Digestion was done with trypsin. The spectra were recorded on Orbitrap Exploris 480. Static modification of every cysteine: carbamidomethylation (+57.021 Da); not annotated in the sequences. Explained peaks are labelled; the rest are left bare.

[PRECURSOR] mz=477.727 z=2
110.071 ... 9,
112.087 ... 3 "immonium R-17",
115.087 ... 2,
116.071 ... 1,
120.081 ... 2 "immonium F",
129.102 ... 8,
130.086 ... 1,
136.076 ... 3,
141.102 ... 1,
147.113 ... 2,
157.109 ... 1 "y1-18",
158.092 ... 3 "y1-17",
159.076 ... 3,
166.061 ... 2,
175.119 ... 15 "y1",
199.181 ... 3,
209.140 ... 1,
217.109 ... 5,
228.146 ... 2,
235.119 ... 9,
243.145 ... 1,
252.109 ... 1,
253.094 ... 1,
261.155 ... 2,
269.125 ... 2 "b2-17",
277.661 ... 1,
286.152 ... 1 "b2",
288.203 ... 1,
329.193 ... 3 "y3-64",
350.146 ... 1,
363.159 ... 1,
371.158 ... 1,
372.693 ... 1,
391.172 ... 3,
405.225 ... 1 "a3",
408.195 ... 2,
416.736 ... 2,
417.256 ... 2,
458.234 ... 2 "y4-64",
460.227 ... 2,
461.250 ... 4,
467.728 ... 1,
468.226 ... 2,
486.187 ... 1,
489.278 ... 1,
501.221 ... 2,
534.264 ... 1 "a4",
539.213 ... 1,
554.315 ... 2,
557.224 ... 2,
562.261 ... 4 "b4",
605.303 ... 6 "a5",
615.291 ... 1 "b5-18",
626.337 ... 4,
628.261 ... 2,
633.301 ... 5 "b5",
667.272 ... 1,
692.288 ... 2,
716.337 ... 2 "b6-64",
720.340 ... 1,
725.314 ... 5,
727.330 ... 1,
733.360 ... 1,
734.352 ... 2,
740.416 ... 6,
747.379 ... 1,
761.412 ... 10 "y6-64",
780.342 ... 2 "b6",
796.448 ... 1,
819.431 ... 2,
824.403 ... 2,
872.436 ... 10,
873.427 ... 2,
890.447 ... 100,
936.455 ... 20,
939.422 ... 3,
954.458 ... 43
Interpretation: ERFEAM[Oxidation]R - highly likely
Modified residues: oxidation on M6 | Matched intensity: 17% | Bond coverage: 4 of 6 | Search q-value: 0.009 | Precursor neutral mass: 953.439 Da | Order not shown by the fragments: E1-R2, F3-E4